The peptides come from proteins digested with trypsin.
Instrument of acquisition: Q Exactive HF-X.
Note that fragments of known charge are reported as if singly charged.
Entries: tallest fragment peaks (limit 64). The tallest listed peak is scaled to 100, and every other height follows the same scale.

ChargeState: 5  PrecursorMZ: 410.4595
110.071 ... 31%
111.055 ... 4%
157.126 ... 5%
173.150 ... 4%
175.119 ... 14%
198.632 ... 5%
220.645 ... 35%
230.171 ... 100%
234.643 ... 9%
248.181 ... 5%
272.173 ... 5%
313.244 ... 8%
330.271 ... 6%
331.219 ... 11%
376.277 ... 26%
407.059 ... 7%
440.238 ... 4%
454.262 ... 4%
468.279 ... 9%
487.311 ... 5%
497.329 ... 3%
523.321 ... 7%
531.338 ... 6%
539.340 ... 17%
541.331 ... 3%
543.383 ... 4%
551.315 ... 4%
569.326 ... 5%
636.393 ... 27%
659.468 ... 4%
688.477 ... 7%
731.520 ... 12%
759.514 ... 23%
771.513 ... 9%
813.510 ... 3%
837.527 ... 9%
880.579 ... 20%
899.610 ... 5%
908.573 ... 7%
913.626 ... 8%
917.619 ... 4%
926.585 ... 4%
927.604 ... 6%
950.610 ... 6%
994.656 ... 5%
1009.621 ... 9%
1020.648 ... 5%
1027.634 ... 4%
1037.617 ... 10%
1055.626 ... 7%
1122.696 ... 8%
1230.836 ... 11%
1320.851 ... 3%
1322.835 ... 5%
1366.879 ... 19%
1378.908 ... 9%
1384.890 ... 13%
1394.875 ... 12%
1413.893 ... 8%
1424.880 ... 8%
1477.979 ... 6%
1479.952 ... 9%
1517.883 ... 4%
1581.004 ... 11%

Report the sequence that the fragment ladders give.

Neutral precursor mass: 2047.261 Da, from m/z 410.4595 at charge 5+.

Series: y; read from: C-terminus; start: water plus a proton (19.018):
y1 376.277: +357.259 = K(+229.16)
y2 539.340: +163.063 = Y
y3 636.393: +97.053 = P
y5 1122.696: +486.303 = a gap that fits E + K(+229.16) (order open)
y6 1479.952: +357.256 = K(+229.16)
y7 1581.004: +101.052 = T
MH+ exceeds the last y ion by 467.26, corresponding to a gap that fits H + T, after taking off the terminal +229.16 (order open)

Beginning at a proton (1.007), read the b ions from the N-terminus:
b1 331.219: +330.212 = T with the terminal +229.16
b2 468.279: +137.060 = H
b3 569.326: +101.047 = T
b4 926.585: +357.259 = K(+229.16)
b5 1055.626: +129.041 = E

From b 1055.626, y 636.393 and the neutral mass: 357.26 = K(+229.16)

Answer: the peptide is [TMT6plex]-THTK[TMT6plex]EK[TMT6plex]PYK[TMT6plex], with calculated mass 2047.260 Da.

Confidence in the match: confident
Annotated peaks: [(110.07, "imm H"), (230.17, "whole tag"), (234.64, "b2^2+"), (331.22, "b1"), (376.28, "y1"), (407.06, "prec-NH3^5+"), (468.28, "b2"), (497.33, "y4^2+"), (539.34, "y2"), (541.33, "a3"), (551.32, "b3-H2O"), (569.33, "b3"), (636.39, "y3"), (908.57, "b4-H2O"), (926.59, "b4"), (1027.63, "a5"), (1037.62, "b5-H2O"), (1055.63, "b5"), (1122.70, "y5"), (1394.88, "b6-H2O"), (1479.95, "y6"), (1581.00, "y7")]